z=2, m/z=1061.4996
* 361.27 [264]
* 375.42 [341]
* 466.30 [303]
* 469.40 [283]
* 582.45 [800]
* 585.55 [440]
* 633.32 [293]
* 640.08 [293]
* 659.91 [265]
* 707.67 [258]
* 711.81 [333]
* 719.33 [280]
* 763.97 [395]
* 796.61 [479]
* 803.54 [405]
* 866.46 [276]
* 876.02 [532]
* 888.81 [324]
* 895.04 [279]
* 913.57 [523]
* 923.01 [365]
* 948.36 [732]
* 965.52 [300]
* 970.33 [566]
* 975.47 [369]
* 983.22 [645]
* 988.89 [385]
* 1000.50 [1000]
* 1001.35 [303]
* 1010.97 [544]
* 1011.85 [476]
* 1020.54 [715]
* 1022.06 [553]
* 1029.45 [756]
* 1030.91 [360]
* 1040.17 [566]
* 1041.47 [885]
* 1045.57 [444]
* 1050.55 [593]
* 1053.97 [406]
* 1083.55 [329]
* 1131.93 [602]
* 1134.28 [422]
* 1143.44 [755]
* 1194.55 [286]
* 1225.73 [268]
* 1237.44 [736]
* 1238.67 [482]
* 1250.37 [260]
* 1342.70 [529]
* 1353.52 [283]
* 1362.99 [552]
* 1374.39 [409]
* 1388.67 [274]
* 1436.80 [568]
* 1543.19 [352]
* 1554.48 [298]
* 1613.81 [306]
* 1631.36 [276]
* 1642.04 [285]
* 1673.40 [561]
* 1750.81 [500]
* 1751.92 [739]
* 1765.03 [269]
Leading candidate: no reliable match
Observed mass: 2120.985 Da

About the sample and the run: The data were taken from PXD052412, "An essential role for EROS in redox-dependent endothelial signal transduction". The sample is from Homo sapiens. Recorded for this sample: strain: HUVEC; material: cells. The protease used was trypsin. Instrument: LTQ Orbitrap Elite; fragmentation: CID. MS2 resolution: low (0.5 m/z tolerance).